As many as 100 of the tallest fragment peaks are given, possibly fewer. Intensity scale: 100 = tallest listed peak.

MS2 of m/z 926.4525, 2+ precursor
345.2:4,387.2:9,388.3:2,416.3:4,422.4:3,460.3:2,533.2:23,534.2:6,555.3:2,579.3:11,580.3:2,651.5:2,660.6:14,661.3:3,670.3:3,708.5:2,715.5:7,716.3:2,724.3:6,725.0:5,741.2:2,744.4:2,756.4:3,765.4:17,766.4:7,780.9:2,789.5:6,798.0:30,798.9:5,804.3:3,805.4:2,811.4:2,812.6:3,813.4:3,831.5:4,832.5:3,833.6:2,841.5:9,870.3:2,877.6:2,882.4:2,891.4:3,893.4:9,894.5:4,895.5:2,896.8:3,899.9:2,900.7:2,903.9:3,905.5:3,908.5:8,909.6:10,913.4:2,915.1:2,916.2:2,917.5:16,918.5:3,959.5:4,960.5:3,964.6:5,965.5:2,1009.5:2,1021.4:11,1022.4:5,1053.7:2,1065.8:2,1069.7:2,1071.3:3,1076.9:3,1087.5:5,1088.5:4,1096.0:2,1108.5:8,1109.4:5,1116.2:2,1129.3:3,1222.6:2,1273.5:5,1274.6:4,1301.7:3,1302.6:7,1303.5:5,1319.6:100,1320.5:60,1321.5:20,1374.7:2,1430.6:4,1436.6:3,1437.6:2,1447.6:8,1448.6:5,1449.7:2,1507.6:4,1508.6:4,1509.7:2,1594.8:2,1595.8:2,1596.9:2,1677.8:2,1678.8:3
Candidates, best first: {"[Carbamidomethyl]-ISFQPNSGAQGEYAGLR": "85%"}
PTMs: carbamidomethylation on the N-terminus | Formula: C80H122N24O27 | Calculated mass: 1850.8911 Da | Error: -0.4 ppm | Share of listed intensity explained: 73% | Backbone bonds with an ion: 14 of 16
Annotated peaks:
1319.6 → y13+
1320.5 → y13+ 13C
798.0 → y15++
533.2 → b4+
765.4 → y7+
917.5 → parent-H2O++
660.6 → y13++
579.3 → y5+
1021.4 → y10+
841.5 → y16++
893.4 → y8+
387.2 → b3-H2O+
1447.6 → y14+
1108.5 → y11+
1302.6 → y13-NH3+
766.4 → y7+ 13C
534.2 → b4+ 13C
724.3 → y14++
1022.4 → y10+ 13C
1448.6 → y14+ 13C
1273.5 → b12+
1087.5 → b10+
1303.5 → y13-NH3+ 13C
964.6 → y9+
1109.4 → y11+ 13C
345.2 → y3+
1508.6 → b14+ 13C
894.5 → y8+ 13C
959.5 → b9+
1274.6 → b12+ 13C
1507.6 → b14+
831.5 → b7+
416.3 → y4+
1430.6 → y14-NH3+
1088.5 → b10+ 13C
1436.6 → b13+
813.4 → b7-H2O+
1677.8 → b16+
580.3 → y5+ 13C
744.4 → b6+
1594.8 → y15+
1437.6 → b13+ 13C
1222.6 → y12+
716.3 → a6+
870.3 → b8-H2O+
388.3 → b3-H2O+ 13C
1595.8 → y15+ 13C
965.5 → y9+ 13C

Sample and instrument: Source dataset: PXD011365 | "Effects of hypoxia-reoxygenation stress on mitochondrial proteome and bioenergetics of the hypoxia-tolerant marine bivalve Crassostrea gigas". The biological material was derived from Magallana gigas. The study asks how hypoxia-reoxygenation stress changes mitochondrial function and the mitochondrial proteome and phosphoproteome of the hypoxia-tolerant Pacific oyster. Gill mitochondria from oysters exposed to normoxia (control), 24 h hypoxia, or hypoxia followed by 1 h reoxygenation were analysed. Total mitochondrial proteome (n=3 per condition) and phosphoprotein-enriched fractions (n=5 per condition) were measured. Recorded for this sample: material: gill mitochondria; extract: phosphoprotein-enriched mitochondrial proteins. The protease used was trypsin. Ion dissociation was performed by CID. MS2 resolution: low (0.5 m/z tolerance).